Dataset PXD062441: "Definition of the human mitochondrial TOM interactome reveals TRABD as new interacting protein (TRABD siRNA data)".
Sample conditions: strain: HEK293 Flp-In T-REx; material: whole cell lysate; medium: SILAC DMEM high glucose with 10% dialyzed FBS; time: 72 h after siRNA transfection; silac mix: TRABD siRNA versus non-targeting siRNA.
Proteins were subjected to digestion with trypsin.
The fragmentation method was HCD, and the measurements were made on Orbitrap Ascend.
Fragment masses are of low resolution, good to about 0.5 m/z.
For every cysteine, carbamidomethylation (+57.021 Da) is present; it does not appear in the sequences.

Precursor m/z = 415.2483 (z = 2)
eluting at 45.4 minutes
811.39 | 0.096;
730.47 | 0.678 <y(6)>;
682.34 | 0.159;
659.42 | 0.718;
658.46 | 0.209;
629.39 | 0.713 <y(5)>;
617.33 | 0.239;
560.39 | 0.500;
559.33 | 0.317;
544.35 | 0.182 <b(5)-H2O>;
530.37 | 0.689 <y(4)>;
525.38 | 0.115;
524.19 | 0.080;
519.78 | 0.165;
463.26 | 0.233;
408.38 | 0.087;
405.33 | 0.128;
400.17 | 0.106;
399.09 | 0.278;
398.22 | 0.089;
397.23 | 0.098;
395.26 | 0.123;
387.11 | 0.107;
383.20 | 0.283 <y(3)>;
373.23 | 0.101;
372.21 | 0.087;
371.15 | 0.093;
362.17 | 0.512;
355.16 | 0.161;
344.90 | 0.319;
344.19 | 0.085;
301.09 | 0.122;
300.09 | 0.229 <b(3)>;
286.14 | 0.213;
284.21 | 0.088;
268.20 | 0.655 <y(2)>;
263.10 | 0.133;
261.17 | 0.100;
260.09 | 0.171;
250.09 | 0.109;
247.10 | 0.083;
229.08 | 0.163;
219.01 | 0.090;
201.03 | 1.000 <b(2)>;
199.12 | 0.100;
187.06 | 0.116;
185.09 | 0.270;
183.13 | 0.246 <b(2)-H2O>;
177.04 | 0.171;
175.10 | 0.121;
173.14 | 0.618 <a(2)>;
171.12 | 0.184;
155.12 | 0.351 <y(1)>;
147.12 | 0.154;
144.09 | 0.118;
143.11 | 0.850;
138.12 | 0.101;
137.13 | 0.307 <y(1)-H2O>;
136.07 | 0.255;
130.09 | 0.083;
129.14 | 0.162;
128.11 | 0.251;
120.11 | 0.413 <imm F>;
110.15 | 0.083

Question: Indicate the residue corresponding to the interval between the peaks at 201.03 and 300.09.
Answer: The interval measures 99.06 and matches valine (V), residue mass 99.07.

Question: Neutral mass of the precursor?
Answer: Neutral mass: 828.482 Da; formula: (m/z − 1.00728) × 2.

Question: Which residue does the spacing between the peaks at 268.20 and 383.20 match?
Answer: The distance between the peaks is 115.00, which fits the residue mass of aspartate (D), 115.03.

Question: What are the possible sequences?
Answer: VTVFDLK(+8) (confidence 99%)

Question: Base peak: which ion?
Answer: The identity of the m/z 201.03 peak is b(2): the first 2 residues (VT), charge 1+.